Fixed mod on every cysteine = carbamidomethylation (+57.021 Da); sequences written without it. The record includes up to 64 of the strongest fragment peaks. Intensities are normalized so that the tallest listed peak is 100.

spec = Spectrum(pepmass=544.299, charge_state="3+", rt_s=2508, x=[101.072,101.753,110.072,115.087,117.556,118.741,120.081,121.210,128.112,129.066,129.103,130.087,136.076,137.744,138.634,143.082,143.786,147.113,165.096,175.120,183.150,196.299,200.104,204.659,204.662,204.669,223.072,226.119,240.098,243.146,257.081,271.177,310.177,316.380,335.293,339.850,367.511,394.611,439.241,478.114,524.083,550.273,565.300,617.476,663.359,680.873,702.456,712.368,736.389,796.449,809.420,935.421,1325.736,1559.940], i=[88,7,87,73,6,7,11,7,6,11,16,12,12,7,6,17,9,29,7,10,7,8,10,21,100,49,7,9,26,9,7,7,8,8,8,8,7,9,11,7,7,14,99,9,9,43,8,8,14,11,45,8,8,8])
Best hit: AAQGPQRLPFPTGYK (prob. 99%)
Mods: none
Theoretical neutral mass: 1629.8627 Da
Organism: Homo sapiens
Order taken from the database: G4-L8, P11-G13
Matched peaks: 101.072: immonium Q | 115.087: a2 | 120.081: immonium F | 129.103: y1-H2O | 130.087: y1-NH3 | 136.076: immonium Y | 143.082: b2 | 147.113: y1 | 243.146: a3 | 310.177: y2 | 439.241: int. GPQR | 565.300: y5 | 680.873: y12^2+ | 712.368: y6 | 736.389: y13-NH3^2+ | 809.420: y7

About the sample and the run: Organism of origin: Homo sapiens. The sample: strain: U2OS; material: cells; method: Q Exactive HF; fraction: F4. Digestion protease: trypsin. The fragmentation method was HCD.